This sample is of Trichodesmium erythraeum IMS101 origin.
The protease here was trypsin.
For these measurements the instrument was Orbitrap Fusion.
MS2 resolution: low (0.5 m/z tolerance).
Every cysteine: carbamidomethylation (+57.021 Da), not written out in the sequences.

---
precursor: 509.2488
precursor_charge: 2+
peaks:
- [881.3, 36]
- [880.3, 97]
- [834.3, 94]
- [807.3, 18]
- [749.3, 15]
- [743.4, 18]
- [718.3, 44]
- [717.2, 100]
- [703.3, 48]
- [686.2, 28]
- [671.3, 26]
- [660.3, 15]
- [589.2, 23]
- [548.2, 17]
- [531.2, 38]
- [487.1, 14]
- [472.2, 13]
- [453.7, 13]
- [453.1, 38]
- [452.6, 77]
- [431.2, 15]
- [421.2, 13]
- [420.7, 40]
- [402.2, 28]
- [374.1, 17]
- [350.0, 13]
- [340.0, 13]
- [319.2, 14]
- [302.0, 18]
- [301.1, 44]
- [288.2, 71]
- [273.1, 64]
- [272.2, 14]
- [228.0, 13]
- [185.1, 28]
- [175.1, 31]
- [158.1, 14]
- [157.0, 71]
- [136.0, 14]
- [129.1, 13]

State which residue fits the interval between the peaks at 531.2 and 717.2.
The separation is 186.0, consistent with tryptophan (W) at residue mass 186.1.

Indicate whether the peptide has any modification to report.
None to report.

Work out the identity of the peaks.
Imm-Y at 136.0, y1-H2O at 157.0, y1 at 175.1, a2 at 273.1, y2 at 288.2, b2 at 301.1, y3 at 402.2, b3 at 487.1, y4 at 531.2, y5 at 717.2, y5 13C at 718.3, y6 at 880.3, y6 13C at 881.3

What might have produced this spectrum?
1. HYWENLR | 99%

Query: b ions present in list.
b2 and b3.

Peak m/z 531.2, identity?
For m/z 531.2, the assignment is y4: the last 4 residues (ENLR), charge 1+.

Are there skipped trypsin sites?
No.

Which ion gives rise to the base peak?
m/z 717.2 is identified as y5, representing the last 5 residues (WENLR), charge 1+.